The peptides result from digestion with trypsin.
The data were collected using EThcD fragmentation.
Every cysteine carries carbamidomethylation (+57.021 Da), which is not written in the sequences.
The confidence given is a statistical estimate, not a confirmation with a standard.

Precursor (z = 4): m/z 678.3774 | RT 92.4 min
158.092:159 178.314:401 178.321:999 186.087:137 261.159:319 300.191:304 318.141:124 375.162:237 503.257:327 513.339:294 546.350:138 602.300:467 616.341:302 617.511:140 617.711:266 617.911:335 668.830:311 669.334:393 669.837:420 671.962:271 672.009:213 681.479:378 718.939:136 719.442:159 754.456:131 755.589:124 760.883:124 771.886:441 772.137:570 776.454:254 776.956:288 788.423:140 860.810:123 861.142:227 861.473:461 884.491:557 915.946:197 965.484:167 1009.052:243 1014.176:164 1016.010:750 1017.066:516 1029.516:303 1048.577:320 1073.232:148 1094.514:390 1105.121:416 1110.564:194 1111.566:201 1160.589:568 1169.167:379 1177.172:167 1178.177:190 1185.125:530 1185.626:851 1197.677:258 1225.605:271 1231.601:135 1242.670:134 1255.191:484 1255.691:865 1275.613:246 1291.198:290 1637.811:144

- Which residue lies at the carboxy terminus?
  Lysine (K).

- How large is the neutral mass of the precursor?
  Computed: 2709.480 Da. Method: (m/z − 1.00728) × 4.

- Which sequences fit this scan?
  * NADGKLTADVTGDLTFHGVTKPILVK (prob. 0.99)

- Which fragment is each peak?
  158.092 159 a2
178.314 401 unknown
178.321 999 unknown
186.087 137 b2
261.159 319 unknown
300.191 304 unknown
318.141 124 c3
375.162 237 c4
503.257 327 c5
513.339 294 unknown
546.350 138 y10^2+
602.300 467 unknown
616.341 302 c6
617.511 140 unknown
617.711 266 unknown
617.911 335 unknown
668.830 311 unknown
669.334 393 unknown
669.837 420 unknown
671.962 271 unknown
672.009 213 unknown
681.479 378 z6
718.939 136 z13^2+
719.442 159 z13^2+ 13C
754.456 131 unknown
755.589 124 unknown
760.883 124 unknown
771.886 441 unknown
772.137 570 unknown
776.454 254 z14^2+
776.956 288 z14^2+ 13C
788.423 140 c8
860.810 123 z25^3+
861.142 227 c25^3+
861.473 461 c25^3+ 13C
884.491 557 unknown
915.946 197 c18^2+
965.484 167 c19^2+
1009.052 243 unknown
1014.176 164 unknown
1016.010 750 c20^2+
1017.066 516 unknown
1029.516 303 unknown
1048.577 320 z20^2+
1073.232 148 unknown
1094.514 390 unknown
1105.121 416 z21^2+
1110.564 194 unknown
1111.566 201 b22-17^2+
1160.589 568 c12
1169.167 379 z22^2+
1177.172 167 y22^2+
1178.177 190 unknown
1185.125 530 c23^2+
1185.626 851 c23^2+ 13C
1197.677 258 z23^2+
1225.605 271 unknown
1231.601 135 unknown
1242.670 134 unknown
1255.191 484 z24^2+
1255.691 865 z24^2+ 13C
1275.613 246 c13
1291.198 290 c25^2+
1637.811 144 unknown

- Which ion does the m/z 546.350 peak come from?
  Assignment for m/z 546.350: y10^2+, i.e. the last 10 residues (HGVTKPILVK), charge 2+.